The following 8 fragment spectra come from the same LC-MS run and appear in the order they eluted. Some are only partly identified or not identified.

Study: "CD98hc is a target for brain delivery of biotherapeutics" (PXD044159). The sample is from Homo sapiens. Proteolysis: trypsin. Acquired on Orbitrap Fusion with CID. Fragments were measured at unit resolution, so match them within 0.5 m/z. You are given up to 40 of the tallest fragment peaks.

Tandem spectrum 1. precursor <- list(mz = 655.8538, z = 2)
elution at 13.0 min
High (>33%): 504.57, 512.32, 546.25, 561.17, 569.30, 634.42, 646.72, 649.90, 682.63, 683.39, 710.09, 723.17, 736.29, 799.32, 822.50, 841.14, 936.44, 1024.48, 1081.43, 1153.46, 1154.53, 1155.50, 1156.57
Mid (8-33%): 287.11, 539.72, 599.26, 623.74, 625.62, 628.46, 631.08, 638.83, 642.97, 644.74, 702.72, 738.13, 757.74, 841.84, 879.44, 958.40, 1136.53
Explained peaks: none made
Putative IDs: no confident match

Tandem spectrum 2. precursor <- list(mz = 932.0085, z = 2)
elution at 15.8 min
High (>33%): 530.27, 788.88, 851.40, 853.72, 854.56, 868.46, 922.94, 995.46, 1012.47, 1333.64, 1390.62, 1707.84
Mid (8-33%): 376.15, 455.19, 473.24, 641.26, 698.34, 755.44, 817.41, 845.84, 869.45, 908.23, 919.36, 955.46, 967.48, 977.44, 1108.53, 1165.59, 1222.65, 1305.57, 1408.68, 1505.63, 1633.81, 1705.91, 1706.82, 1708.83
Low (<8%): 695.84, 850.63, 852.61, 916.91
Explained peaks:
* 908.23 = y(8)
* 995.46 = y(9) +S
* 641.26 = y(11) 2+ +RE
* 1408.68 = y(12) +Q
* 788.88 = y(14) 2+ +PA
* 455.19 = b(3) +(+229.16)-GPA
* 868.46 = b(6) +QRE
* 955.46 = b(7) +S
* 977.44 = y(9)-H2O
* 695.84 = y(12)-H2O 2+
* 850.63 = b(6)-H2O
* 851.40 = b(6)-NH3
* 1305.57 = b(11)-H2O
* 922.94 = precursor-H2O 2+
* 869.45 = b(6) isotope
Putative IDs:
  (+229.16)-GPAQRESVGLVSMFR: 50%

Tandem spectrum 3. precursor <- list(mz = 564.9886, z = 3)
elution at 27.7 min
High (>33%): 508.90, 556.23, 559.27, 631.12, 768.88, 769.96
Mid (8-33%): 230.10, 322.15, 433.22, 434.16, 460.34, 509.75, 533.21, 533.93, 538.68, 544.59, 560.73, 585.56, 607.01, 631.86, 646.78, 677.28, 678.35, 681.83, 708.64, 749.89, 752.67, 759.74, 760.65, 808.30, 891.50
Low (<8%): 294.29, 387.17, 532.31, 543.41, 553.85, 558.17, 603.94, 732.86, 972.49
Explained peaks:
* 433.22 = y(2) +GK(+229.16)
* 677.28 = y(4) +ED
* 553.85 = y(7) 2+ +WQD
* 294.29 = b(1) 2+ +(+229.16)-K(+229.16)
* 387.17 = b(2) 2+ +W
* 508.90 = b(4) 2+ +QD
* 631.12 = b(6) 2+ +ED
Putative IDs:
  (+229.16)-K(+229.16)WQDEDGK(+229.16): 30%

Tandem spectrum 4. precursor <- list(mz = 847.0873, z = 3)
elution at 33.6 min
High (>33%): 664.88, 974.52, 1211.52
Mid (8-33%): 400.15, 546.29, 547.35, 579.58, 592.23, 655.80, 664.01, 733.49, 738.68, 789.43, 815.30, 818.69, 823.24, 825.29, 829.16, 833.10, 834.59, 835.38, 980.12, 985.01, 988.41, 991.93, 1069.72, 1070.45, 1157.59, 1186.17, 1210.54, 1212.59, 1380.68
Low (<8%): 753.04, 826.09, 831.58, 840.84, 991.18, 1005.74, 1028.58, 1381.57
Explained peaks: none made
Putative IDs: no peptide assigned

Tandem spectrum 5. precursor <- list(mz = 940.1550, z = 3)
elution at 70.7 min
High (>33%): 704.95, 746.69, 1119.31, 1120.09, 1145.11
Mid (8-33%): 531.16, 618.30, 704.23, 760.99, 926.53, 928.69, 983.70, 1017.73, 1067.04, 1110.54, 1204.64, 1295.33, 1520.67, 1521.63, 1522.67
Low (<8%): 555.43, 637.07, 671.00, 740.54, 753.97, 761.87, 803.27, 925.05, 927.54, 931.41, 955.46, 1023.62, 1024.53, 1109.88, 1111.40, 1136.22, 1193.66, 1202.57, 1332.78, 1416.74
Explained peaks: none made
Putative IDs: no confident match

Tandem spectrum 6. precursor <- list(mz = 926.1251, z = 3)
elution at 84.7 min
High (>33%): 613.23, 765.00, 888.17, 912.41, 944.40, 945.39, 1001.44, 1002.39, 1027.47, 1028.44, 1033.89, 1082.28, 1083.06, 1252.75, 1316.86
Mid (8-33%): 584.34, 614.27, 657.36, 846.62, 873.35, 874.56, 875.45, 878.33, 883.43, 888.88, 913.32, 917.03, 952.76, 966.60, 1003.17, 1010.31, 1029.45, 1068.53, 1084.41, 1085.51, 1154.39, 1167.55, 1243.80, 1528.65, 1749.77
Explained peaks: none made
Putative IDs: none found

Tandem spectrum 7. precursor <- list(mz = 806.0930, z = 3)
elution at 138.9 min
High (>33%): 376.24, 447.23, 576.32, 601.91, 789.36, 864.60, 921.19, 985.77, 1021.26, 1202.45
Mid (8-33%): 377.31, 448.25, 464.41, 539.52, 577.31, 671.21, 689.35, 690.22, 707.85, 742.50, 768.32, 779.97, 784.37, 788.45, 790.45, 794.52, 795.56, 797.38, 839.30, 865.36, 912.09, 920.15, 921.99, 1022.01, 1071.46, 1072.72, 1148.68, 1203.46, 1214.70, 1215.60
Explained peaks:
* 376.24 = y(1) +K(+229.16)
* 447.23 = y(2) +A
* 576.32 = y(3) +E
* 689.35 = y(4) +L
* 1214.70 = y(9)
* 789.36 = b(5)
* 1071.46 = b(8) +PAN
* 1202.45 = b(9) +M
* 601.91 = b(9) 2+
* 707.85 = b(11) 2+ +PD
* 864.60 = b(14) 2+ +SIL
* 921.19 = b(15) 2+ +L
* 985.77 = b(16) 2+ +E
* 1021.26 = b(17) 2+ +A
* 784.37 = y(5)-H2O
* 742.50 = b(12)-H2O 2+
* 912.09 = b(15)-H2O 2+
* 377.31 = y(1) isotope
* 448.25 = y(2) isotope
* 577.31 = y(3) isotope
* 690.22 = y(4) isotope
* 790.45 = b(5) isotope
* 1203.46 = b(9) isotope
* 1215.60 = y(9) isotope
Putative IDs:
  (+229.16)-GQMDQPANMPDSILLEAK(+229.16): 90%
Elemental formula: C98[13C]8H176N24[15N]2O33S2
Source protein: Pogo transposable element with ZNF domain (POGZ, Q7Z3K3)

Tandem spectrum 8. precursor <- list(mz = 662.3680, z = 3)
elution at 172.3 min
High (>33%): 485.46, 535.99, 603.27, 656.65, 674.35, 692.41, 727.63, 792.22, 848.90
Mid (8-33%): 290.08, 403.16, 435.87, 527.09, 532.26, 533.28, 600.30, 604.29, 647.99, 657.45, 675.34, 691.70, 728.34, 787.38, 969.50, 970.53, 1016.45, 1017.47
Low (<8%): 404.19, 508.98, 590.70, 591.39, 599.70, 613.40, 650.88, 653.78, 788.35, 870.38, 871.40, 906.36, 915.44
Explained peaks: none made
Putative IDs: not identified